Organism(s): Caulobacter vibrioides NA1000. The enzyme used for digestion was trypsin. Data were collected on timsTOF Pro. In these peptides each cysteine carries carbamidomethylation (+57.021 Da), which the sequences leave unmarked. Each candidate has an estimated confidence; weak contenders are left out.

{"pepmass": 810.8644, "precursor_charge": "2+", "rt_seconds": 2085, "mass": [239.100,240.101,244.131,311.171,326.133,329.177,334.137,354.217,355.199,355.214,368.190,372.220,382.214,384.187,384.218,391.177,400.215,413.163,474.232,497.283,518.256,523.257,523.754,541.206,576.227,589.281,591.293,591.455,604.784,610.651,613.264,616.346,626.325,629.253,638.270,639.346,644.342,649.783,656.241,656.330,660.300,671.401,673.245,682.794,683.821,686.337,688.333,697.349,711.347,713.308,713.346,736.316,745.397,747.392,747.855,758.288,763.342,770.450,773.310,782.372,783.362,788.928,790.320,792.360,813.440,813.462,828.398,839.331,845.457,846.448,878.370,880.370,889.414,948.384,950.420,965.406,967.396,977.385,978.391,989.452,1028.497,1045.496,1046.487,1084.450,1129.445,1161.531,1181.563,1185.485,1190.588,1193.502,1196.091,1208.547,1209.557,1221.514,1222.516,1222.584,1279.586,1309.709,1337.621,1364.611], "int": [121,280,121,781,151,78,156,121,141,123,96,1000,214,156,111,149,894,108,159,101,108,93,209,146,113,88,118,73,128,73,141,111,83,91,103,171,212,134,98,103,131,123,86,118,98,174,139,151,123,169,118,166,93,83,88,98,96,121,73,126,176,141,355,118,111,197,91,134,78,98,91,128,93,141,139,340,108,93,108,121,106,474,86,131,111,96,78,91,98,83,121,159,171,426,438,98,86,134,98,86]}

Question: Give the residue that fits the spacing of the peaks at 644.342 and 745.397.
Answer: Observed difference: 101.055. Matching residue: threonine (T). Residue mass: 101.048.

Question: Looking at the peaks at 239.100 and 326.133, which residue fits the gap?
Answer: gap=87.033; residue=serine (S); residue mass=87.032

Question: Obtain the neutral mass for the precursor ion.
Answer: Applying (m/z − 1.00728) × 2 yields 1619.714 Da.

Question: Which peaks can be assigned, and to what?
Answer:
y2	239.100
y3	326.133
y4	413.163
y5	576.227
y9	977.385
y11	1221.514
b3	244.131
b5	400.215
b7	644.342
b8	745.397
b11	1045.496
b12	1208.547
b5-H2O	382.214
b7-H2O	626.325
b14-H2O	1364.611
a7	616.346
int(PFTQ)	474.232
y9 iso1	978.391
b12 iso1	1209.557
y11 iso1	1222.516

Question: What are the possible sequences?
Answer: TAAGVPFTQDGYSSYG
Conf.: 0.99
Lower-ranked matches: nothing close

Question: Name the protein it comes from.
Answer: TonB-dependent receptor (CCNA_03249, A0A0H3CBW4), residues 479 to 494.

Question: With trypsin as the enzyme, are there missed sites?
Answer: No site was missed.